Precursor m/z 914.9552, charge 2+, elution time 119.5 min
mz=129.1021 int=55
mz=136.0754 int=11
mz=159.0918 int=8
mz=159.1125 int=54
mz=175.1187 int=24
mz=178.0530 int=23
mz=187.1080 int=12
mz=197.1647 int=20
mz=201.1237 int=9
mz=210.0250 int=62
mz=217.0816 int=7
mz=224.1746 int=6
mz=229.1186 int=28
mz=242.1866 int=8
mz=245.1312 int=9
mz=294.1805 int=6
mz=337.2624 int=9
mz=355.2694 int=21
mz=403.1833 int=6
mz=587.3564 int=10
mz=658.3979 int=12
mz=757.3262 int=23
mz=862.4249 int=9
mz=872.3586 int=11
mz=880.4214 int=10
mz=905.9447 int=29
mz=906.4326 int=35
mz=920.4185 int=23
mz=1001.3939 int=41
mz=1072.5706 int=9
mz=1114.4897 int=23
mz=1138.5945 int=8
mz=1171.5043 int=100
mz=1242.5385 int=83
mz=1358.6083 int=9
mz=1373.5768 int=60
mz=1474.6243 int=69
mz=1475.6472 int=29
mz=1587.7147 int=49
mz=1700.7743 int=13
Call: KLLTMAGIEDC[+57.0215]YTSAR (prob. 90%)
PTMs: carbamidomethylation on C11; Formula: C77H129N21O26S2; Calculated mass: 1827.8859 Da; Explained intensity: 62%; Bond coverage: 11 of 15; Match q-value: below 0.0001; Protein: Small ribosomal subunit protein uS5 (RpS2, P31009); Measured neutral mass: 1827.896 Da; Order not fixed by the main ion series: C11-A15
Assigned peaks:
136.0754	immonium Y
175.1187	y1
224.1746	b2-H2O
242.1866	b2
337.2624	b3-H2O
355.2694	b3
587.3564	b5
658.3979	b6
757.3262	y6
872.3586	y7
905.9447	precursor-H2O^2
906.4326	precursor-NH3^2
1001.3939	y8
1072.5706	b10
1114.4897	y9
1171.5043	y10
1242.5385	y11
1373.5768	y12
1474.6243	y13
1587.7147	y14
1700.7743	y15

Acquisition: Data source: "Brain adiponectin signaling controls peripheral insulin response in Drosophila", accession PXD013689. The sample originates from Drosophila melanogaster. Co-immunoprecipitation mass spectrometry was used to find endogenous interactors of the Drosophila adiponectin receptor (AdipoR). Myc-tagged AdipoR was pulled down with anti-Myc beads from larvae that express it ubiquitously. Wild-type larvae and larvae expressing an unrelated Myc-tagged seven-pass membrane protein (Smo-myc) served as negative controls, and co-expression with human adiponectin served as a positive control, each in triplicate. Sample conditions: material: whole larvae lysate; extract: anti-Myc immunoprecipitation. Digest: trypsin. Tandem mass spectra were obtained on Q Exactive.